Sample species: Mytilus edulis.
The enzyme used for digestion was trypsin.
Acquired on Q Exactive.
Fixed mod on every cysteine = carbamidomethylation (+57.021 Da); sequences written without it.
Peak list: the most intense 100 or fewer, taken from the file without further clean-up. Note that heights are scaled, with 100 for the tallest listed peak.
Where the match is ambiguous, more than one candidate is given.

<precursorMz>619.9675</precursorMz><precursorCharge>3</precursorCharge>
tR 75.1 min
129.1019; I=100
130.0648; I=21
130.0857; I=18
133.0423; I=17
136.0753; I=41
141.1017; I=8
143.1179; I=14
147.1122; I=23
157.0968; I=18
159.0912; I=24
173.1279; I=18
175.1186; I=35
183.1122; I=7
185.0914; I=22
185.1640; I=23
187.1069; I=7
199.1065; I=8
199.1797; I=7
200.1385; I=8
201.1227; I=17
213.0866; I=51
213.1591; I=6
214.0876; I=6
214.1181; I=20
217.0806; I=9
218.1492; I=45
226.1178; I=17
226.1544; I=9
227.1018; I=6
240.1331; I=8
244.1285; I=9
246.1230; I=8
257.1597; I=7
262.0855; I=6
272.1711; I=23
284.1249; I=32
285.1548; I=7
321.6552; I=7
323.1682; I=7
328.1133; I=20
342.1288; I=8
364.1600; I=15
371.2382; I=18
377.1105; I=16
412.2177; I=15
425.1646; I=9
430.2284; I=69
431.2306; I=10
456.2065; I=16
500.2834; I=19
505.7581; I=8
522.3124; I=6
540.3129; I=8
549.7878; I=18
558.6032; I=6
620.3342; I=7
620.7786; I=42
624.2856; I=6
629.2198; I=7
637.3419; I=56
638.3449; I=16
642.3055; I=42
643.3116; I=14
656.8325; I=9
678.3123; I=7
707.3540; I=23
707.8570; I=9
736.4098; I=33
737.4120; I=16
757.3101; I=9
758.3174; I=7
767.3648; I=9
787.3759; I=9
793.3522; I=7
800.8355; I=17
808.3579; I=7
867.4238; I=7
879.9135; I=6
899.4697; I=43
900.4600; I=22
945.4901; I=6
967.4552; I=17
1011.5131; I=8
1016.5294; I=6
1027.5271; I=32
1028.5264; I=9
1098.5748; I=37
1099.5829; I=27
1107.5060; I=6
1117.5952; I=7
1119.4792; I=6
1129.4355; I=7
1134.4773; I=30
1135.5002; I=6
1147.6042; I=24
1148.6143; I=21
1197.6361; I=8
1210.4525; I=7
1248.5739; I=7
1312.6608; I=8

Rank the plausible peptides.
1) VGGACTDVAQYVHEVPR 0.99

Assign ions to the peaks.
129.1019: a2
133.0423: immonium C(cam)
136.0753: immonium Y
157.0968: b2
175.1186: y1
214.1181: b3
257.1597: a4
272.1711: y2
285.1548: b4
371.2382: y3
377.1105: int CTD
500.2834: y4
505.7581: y8-NH3^2
549.7878: y9^2
637.3419: y5
638.3449: y5 13C
656.8325: y11^2
707.3540: y12^2
707.8570: y12^2 13C
736.4098: y6
737.4120: y6 13C
787.3759: y13^2
879.9135: y16^2
899.4697: y7
1027.5271: y8
1028.5264: y8 13C
1098.5748: y9
1099.5829: y9 13C
1197.6361: y10
1312.6608: y11

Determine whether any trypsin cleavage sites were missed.
Missed cleavages: none.

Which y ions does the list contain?
y1, y2, y3, y4, y5, y6, y7, y8, y9, y10, y11, y12, y13 and y16.

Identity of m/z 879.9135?
The identity of the m/z 879.9135 peak is y16^2: the last 16 residues (GGACTDVAQYVHEVPR), charge 2+.

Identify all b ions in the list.
b2, b3 and b4.